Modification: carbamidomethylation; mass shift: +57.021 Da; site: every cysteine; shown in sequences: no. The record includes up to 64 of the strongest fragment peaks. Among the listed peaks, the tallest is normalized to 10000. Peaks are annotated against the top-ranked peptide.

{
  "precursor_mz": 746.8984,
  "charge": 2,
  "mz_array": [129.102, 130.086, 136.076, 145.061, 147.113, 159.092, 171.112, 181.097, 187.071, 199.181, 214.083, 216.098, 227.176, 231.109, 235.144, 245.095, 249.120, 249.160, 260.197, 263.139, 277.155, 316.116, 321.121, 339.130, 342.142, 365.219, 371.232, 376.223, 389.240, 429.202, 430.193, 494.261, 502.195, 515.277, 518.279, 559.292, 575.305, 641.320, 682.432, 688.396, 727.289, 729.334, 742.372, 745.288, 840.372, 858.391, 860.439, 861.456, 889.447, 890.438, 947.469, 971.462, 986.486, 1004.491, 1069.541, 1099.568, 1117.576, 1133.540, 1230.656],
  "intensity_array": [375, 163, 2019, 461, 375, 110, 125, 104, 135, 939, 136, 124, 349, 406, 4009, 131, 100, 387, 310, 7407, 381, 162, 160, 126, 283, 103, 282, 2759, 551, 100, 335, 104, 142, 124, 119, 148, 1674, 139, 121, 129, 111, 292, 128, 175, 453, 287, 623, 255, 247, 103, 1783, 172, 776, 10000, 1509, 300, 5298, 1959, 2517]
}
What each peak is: 147.113: y1 +K; 260.197: y2 +L; 389.240: y3 +E; 518.279: y4 +E; 575.305: y5 +G; 860.439: y8 +N(deam)GI; 947.469: y9 +S; 1004.491: y10 +G; 1117.576: y11 +I; 559.292: y11^2; 1230.656: y12 +L; 263.139: b2 +VY; 376.223: b3 +L; 129.102: y1-18; 130.086: y1-17; 371.232: y3-18; 986.486: y10-18; 1099.568: y11-18; 235.144: a2; 145.061: internal-GS; 171.112: internal-IG; 187.071: internal-GE; 199.181: internal-LI-28; 227.176: internal-LI; 249.160: internal-YL-28; 277.155: internal-YL; 316.116: internal-GEE; 136.076: imm. Y
Peptide candidates:
1. VYLIGSN(deam)GIGEELK (prob. 65%)
2. VYLLGSN(deam)GIGEELK (prob. 30%)
The I/L forms fit the peaks equally well.

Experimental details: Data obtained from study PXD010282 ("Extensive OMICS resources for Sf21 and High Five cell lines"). Species in the dataset: Spodoptera frugiperda and Trichoplusia ni. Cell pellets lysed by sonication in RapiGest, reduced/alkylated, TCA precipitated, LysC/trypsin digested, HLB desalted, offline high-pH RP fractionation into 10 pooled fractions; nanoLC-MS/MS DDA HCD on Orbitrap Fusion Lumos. Conditions of this sample: strain: High Five; material: cells; extract: tryptic peptides, high pH reversed-phase prefractionated; method: MaxQuant Andromeda peak list, HCD FTMS. Digestion enzyme: trypsin. Note that fragments of known charge are reported as if singly charged.